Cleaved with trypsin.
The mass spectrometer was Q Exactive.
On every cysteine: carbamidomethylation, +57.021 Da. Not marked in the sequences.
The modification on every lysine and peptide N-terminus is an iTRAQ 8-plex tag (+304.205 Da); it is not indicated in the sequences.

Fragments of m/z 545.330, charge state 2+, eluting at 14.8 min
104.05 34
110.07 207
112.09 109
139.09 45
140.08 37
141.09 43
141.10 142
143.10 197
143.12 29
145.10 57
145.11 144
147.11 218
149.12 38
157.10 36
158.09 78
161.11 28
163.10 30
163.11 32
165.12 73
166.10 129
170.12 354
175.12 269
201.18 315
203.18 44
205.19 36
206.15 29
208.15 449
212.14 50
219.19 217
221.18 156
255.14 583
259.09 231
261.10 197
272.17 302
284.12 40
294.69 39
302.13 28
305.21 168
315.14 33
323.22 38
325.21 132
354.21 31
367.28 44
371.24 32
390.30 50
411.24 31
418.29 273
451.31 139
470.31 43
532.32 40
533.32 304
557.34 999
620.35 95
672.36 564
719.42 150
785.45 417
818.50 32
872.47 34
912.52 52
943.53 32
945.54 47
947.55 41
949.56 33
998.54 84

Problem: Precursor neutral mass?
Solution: First m/z − 1.00728, then × 2: 1088.645 Da.

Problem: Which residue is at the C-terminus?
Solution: R, arginine.

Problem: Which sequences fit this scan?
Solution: IN(+0.98)SVVPR (confidence 0.99)

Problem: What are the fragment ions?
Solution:
y5	557.34
y2-NH3	255.14
y6	672.36
b2	533.32
y2	272.17
b1	418.29
y1	175.12
tag ion	305.21
b4	719.42
imm. R-NH3	112.09
b3	620.35
y1-NH3	158.09
a1	390.30
y4	470.31
N(+0.98)SV-H2O internal	284.12
b5	818.50
y3	371.24
y3-NH3	354.21
N(+0.98)SV internal	302.13

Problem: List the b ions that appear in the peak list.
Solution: b1, b2, b3, b4 and b5.

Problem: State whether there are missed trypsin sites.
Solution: None were missed.

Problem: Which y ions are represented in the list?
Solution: y1, y2, y3, y4, y5 and y6.